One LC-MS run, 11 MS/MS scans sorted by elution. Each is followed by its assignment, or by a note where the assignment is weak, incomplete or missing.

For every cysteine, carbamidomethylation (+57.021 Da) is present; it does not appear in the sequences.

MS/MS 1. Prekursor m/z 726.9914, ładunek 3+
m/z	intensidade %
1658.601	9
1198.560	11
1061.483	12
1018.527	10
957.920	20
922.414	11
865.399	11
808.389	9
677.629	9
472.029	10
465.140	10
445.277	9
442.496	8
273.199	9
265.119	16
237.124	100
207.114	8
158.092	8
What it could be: {"TYANDSTN[Deamidated]IHGDNNTDLNAK": "50%", "TYAN[Deamidated]DSTNIHGDNNTDLNAK": "35%", "something else": "15%"}
Localization is not certain.
Measured neutral mass: 2177.952 Da
Fragment matches (best match):
m/z 237.124: a2
m/z 265.119: b2
m/z 445.277: y4
m/z 865.399: y16++
m/z 922.414: y17++
m/z 957.920: y18++
m/z 1061.483: y10
m/z 1198.560: y11

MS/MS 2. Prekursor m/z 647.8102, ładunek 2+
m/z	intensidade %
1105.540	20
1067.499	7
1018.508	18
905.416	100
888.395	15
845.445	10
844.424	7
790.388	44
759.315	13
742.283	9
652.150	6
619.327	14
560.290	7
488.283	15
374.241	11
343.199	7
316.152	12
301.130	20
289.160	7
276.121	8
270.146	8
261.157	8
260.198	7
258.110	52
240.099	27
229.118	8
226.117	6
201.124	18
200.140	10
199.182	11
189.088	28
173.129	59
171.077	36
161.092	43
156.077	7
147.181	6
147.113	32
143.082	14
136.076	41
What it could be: {"TSSIDGNMNNIK via the M+1 peak": "99%"}
Modified residues: none; Theoretical neutral mass: 1292.6031 Da; Bond coverage: 9 of 11; Measured neutral mass: 1293.606 Da (M+1 peak)
Fragment matches:
m/z 147.113: y1
m/z 161.092: a2
m/z 171.077: b2-H2O
m/z 173.129: int(SI-CO)
m/z 189.088: b2
m/z 201.124: int(SI)
m/z 229.118: int(ID)
m/z 258.110: b3-H2O
m/z 260.198: y2
m/z 276.121: b3
m/z 316.152: int(SID)
m/z 374.241: y3
m/z 488.283: y4
m/z 619.327: y5
m/z 790.388: y7
m/z 888.395: y8-NH3
m/z 905.416: y8
m/z 1018.508: y9
m/z 1105.540: y10

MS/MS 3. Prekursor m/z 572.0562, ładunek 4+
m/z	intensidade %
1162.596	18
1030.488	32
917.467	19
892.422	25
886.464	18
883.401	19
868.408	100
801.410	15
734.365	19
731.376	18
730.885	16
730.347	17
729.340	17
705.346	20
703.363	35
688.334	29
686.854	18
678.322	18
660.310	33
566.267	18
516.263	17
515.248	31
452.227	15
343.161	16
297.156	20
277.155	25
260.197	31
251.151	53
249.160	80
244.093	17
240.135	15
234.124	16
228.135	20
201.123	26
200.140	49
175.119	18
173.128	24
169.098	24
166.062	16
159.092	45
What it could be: {"LSVGSAPAAAAQVTTEKPSEDKK": "60%", "something else": "40%"}
Measured neutral mass: 2284.196 Da
Fragment matches:
m/z 173.128: a2
m/z 201.123: b2
m/z 686.854: y12-NH3++
m/z 703.363: y6
m/z 730.885: y13++
m/z 1162.596: y10

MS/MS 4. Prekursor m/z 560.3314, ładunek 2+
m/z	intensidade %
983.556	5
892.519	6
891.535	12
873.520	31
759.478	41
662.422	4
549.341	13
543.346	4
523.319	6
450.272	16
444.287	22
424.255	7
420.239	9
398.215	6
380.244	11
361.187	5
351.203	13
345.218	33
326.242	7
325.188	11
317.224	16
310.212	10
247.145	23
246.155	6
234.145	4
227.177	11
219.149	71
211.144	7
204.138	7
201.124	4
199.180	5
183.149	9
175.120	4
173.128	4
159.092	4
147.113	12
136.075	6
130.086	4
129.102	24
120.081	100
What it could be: {"FVNPIVVGFK": "99%"}
Modified residues: none; Theoretical neutral mass: 1118.6488 Da; Bond coverage: 7 of 9; Measured neutral mass: 1118.648 Da; Cleavage: one end was not made by the enzyme
Fragment matches:
m/z 120.081: F immonium
m/z 129.102: y1-H2O
m/z 130.086: y1-NH3
m/z 147.113: y1
m/z 183.149: int(PI-CO)
m/z 211.144: int(PI)
m/z 219.149: a2
m/z 247.145: b2
m/z 310.212: int(PIV)
m/z 325.188: int(NPI)
m/z 351.203: y3
m/z 361.187: b3
m/z 380.244: y7++
m/z 424.255: int(VNPI)
m/z 450.272: y4
m/z 549.341: y5
m/z 662.422: y6
m/z 759.478: y7
m/z 873.520: y8

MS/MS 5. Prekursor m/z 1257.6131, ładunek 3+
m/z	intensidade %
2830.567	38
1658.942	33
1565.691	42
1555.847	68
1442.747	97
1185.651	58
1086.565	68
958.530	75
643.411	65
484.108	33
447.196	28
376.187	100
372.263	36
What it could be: {"FIDYTNNSDITNSLMDEIQIEQVQAEDGTIKPK via the M+1 peak": "80%", "something else": "20%"}
Measured neutral mass: 3769.817 Da (M+1 peak)
Fragment matches:
m/z 372.263: y3
m/z 376.187: b3
m/z 643.411: y6
m/z 958.530: y9
m/z 1086.565: y10
m/z 1185.651: y11
m/z 1442.747: y13
m/z 1555.847: y14

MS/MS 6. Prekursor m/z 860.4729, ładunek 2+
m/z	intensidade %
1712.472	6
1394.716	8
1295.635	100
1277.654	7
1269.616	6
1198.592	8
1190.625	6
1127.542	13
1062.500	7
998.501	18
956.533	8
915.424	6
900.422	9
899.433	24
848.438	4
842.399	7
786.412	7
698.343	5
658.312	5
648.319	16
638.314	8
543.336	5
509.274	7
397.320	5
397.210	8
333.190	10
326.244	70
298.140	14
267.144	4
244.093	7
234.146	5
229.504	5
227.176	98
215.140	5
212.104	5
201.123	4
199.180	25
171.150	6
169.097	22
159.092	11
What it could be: {"LLVVPAEVGGFEGAFSK": "99%"}
Modified residues: none; Theoretical neutral mass: 1718.9243 Da; Bond coverage: 11 of 16; Measured neutral mass: 1718.931 Da; Cleavage: one end was not made by the enzyme
Fragment matches:
m/z 169.097: int(PA)
m/z 199.180: a2
m/z 227.176: b2
m/z 234.146: y2
m/z 298.140: int(PAE)
m/z 326.244: b3
m/z 397.210: int(VPAE)
m/z 509.274: y5
m/z 638.314: y6
m/z 648.319: y13++
m/z 842.399: y8
m/z 899.433: y9
m/z 998.501: y10
m/z 1127.542: y11
m/z 1198.592: y12
m/z 1295.635: y13
m/z 1394.716: y14

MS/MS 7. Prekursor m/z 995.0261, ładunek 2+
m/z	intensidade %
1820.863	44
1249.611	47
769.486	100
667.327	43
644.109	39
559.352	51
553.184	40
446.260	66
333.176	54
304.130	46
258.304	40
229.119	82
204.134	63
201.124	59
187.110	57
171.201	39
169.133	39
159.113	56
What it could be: {"SVLNECLEQFPLILEGK": "90%"}
Modified residues: only the fixed ones; Theoretical neutral mass: 1988.0289 Da; Bond coverage: 6 of 16; Measured neutral mass: 1988.038 Da; Cleavage: one end was not made by the enzyme
Fragment matches:
m/z 159.113: a2
m/z 187.110: b2
m/z 204.134: y2
m/z 333.176: y3
m/z 446.260: y4
m/z 559.352: y5
m/z 769.486: y7

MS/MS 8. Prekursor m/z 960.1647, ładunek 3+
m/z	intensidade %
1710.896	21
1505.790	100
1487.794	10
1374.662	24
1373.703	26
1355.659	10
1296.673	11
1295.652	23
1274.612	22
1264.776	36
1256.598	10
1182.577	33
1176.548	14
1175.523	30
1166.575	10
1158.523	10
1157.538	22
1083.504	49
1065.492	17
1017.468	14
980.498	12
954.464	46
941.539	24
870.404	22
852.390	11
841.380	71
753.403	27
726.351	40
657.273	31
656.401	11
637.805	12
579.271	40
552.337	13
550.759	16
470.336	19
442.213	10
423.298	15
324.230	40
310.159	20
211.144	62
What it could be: {"SK[Biotin]GEELFTGVVPILVELDGDVNGHK": "40%", "something else": "60%"}
Measured neutral mass: 2877.472 Da
Fragment matches:
m/z 211.144: int(PI)
m/z 324.230: int(PIL)
m/z 423.298: int(VPIL)
m/z 442.213: b2
m/z 550.759: b8-H2O++
m/z 552.337: int(PILVE)
m/z 579.271: b9-H2O++
m/z 637.805: b10++
m/z 726.351: y7
m/z 753.403: y14++
m/z 841.380: y8
m/z 852.390: b6-H2O
m/z 870.404: b6
m/z 954.464: y9
m/z 1017.468: b7
m/z 1065.492: y10-H2O
m/z 1083.504: y10
m/z 1157.538: b9-H2O
m/z 1158.523: b9-NH3
m/z 1175.523: b9
m/z 1182.577: y11
m/z 1256.598: b10-H2O
m/z 1274.612: b10
m/z 1295.652: y12
m/z 1355.659: b11-H2O
m/z 1487.794: y14-H2O
m/z 1505.790: y14

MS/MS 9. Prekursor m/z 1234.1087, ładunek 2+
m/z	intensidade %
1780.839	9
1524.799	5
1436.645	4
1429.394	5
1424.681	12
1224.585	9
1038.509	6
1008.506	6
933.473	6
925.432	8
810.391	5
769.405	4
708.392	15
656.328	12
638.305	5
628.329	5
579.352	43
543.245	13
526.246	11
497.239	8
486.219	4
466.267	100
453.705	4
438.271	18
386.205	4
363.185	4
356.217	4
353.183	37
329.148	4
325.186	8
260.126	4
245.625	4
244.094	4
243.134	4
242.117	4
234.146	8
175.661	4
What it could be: {"SATISNIDQLAEWLDANVYESK": "90%"}
Modified residues: none; Theoretical neutral mass: 2466.1914 Da; Bond coverage: 10 of 21; Measured neutral mass: 2466.203 Da; Cleavage: one end was not made by the enzyme
Fragment matches:
m/z 234.146: y2
m/z 242.117: b3-H2O
m/z 260.126: b3
m/z 363.185: y3
m/z 526.246: y4
m/z 810.391: y7
m/z 925.432: y8
m/z 1038.509: y9
m/z 1224.585: y10
m/z 1424.681: y12
m/z 1524.799: b14-H2O
m/z 1780.839: y15

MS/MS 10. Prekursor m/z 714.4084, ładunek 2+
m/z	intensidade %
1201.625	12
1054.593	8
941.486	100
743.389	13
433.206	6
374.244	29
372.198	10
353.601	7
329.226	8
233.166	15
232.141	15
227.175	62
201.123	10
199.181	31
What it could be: {"ILFIPTPWLDGR": "90%"}
Modified residues: none; Theoretical neutral mass: 1426.7973 Da; Bond coverage: 5 of 11; Measured neutral mass: 1426.802 Da; Cleavage: one end was not made by the enzyme
Fragment matches:
m/z 199.181: a2
m/z 227.175: b2
m/z 232.141: y2
m/z 372.198: y6++
m/z 374.244: b3
m/z 743.389: y6
m/z 941.486: y8
m/z 1201.625: y10

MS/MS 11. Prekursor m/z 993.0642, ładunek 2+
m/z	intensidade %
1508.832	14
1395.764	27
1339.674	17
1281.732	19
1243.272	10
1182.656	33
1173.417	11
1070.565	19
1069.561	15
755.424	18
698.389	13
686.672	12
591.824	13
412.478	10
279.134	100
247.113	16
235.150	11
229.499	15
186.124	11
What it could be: {"LVTINHIYDIVNIVVPY": "90%"}
Modified residues: none; Theoretical neutral mass: 1984.1033 Da; Bond coverage: 6 of 16; Measured neutral mass: 1984.114 Da; Cleavage: one end was not made by the enzyme
Fragment matches:
m/z 279.134: y2
m/z 591.824: b10++
m/z 698.389: b12++
m/z 1069.561: b9
m/z 1070.565: b9 isotope
m/z 1182.656: b10
m/z 1281.732: b11
m/z 1395.764: b12
m/z 1508.832: b13

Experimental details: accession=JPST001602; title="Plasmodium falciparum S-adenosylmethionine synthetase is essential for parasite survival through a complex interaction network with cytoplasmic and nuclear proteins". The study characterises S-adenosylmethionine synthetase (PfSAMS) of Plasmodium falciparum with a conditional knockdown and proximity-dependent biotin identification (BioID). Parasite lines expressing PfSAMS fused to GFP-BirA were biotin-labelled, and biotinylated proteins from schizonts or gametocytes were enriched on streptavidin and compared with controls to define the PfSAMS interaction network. Sample conditions: organism: Plasmodium falciparum; strain: NF54; extract: streptavidin pull-down of biotinylated proteins; method: nanoLC-MS/MS Orbitrap Exploris 480 DDA positive mode. Protease used: trypsin. These are HCD spectra.